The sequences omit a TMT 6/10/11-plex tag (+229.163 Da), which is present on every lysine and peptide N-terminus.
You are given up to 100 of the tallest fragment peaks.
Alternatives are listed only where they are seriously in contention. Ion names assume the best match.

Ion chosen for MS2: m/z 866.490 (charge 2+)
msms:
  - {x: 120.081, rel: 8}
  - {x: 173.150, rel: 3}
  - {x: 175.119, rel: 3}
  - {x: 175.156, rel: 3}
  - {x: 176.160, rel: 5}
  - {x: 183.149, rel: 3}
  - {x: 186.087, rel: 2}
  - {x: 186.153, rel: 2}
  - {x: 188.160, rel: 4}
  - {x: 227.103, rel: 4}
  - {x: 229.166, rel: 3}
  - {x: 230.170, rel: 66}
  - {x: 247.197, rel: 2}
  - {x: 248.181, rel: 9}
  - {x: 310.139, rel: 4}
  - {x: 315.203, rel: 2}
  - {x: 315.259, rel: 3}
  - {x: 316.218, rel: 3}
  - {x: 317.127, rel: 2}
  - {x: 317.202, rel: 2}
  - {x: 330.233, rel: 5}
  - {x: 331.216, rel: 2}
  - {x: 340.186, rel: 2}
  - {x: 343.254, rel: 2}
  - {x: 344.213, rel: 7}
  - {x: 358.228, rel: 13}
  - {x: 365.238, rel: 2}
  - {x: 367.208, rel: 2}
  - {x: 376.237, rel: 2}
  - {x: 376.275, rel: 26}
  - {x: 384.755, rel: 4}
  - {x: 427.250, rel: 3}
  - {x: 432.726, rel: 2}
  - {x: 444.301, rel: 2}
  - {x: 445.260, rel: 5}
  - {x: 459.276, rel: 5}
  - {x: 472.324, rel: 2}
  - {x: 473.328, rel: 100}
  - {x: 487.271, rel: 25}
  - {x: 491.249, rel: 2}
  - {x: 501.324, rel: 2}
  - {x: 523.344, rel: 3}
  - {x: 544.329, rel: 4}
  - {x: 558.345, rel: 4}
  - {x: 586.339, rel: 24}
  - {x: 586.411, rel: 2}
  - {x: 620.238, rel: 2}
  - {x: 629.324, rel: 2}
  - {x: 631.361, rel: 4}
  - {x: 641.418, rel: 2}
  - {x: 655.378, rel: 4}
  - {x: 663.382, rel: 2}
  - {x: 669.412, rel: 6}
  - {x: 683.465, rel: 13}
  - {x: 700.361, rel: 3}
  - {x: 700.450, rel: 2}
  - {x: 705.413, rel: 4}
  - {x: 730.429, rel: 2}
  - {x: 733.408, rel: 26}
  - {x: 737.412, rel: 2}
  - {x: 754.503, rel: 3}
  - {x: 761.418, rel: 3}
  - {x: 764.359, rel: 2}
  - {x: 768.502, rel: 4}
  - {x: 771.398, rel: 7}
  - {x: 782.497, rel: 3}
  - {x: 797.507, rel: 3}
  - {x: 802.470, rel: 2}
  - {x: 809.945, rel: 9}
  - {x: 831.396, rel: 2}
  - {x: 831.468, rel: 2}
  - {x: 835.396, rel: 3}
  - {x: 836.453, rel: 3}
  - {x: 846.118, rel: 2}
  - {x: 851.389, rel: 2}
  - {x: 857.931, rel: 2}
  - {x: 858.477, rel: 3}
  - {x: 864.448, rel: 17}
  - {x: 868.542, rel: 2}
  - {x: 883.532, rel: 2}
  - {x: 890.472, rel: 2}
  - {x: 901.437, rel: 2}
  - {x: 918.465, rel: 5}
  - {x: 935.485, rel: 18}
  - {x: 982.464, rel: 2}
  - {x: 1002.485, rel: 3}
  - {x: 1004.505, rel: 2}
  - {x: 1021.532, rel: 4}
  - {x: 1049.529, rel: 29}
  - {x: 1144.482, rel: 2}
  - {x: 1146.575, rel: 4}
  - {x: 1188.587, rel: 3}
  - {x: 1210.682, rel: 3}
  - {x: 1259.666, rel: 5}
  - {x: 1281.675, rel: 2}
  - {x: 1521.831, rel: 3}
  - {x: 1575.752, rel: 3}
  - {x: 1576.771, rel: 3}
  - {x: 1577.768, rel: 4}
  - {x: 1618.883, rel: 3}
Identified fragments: {"376.28": "y1 +K", "473.33": "y2 +P", "586.41": "y3 +I", "683.47": "y4 +P", "797.51": "y5 +N", "868.54": "y6 +A", "358.23": "b1 +Q", "487.27": "b2 +E", "586.34": "b3 +V", "733.41": "b4 +F", "864.45": "b5 +M", "935.49": "b6 +A", "1049.53": "b7 +N", "1146.58": "b8 +P", "1259.67": "b9 +I", "918.47": "b6-NH3", "330.23": "a1", "459.28": "a2", "558.35": "a3", "705.41": "a4", "836.45": "a5", "1021.53": "a7", "186.09": "internal AN", "317.13": "internal MAN", "120.08": "F immonium", "230.17": "cleaved tag"}
ID: QEVFMANPIPK
Certainty: 0.99
Mods: only the fixed ones | Elemental formula: C74[13C]8H132N16[15N]2O20S | Cleavages seen: 10 of 10 | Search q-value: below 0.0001 | Order taken from the database: none

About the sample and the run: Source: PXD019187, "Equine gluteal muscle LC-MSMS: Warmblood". The sample comes from Equus caballus. Sample conditions: strain: Warmblood; material: gluteus medius muscle; mixed groups: myofibrillar myopathy and control horses in one TMT10 set; extract: RIPA buffer protein extract, tryptic peptides. Peptides were produced with trypsin as the protease. The data come from Q Exactive HF.